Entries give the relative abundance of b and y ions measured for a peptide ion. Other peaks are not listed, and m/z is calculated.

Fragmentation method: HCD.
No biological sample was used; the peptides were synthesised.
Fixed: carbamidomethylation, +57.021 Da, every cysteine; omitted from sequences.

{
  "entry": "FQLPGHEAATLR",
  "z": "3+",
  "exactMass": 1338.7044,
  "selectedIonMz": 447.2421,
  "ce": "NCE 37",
  "peakList": [[175.119, 41, "y1+"], [276.134, 57, "b2+"], [288.203, 8, "y2+"], [389.251, 12, "y3+"], [399.217, 99, "y7++"], [427.728, 40, "y8++"], [460.288, 29, "y4+"], [476.254, 65, "y9++"], [531.325, 100, "y5+"], [532.796, 5, "y10++"], [543.293, 1, "b5+"], [660.367, 99, "y6+"], [797.426, 15, "y7+"], [854.448, 39, "y8+"], [951.501, 26, "y9+"]]
}

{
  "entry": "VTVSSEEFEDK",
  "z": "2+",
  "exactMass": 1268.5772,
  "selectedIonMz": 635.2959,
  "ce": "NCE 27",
  "peakList": [[147.113, 18, "y1+"], [201.123, 85, "b2+"], [262.140, 9, "y2+"], [300.192, 4, "b3+"], [387.224, 6, "b4+"], [391.182, 6, "y3+"], [535.238, 17, "y9++"], [538.251, 13, "y4+"], [585.762, 8, "y10++"], [667.293, 10, "y5+"], [883.368, 41, "y7+"], [970.400, 100, "y8+"], [1069.468, 84, "y9+"], [1170.516, 20, "y10+"]]
}

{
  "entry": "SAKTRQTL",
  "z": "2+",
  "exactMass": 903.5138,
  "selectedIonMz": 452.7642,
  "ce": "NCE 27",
  "peakList": [[132.102, 6, "y1+"], [159.076, 23, "b2+"], [233.150, 6, "y2+"], [287.171, 5, "b3+"], [336.693, 4, "b6++"], [373.730, 100, "y6++"], [387.217, 27, "b7++"], [388.219, 7, "b4+"], [409.248, 34, "y7++"], [517.309, 12, "y4+"], [544.320, 5, "b5+"], [618.357, 91, "y5+"], [672.379, 8, "b6+"], [746.452, 56, "y6+"]]
}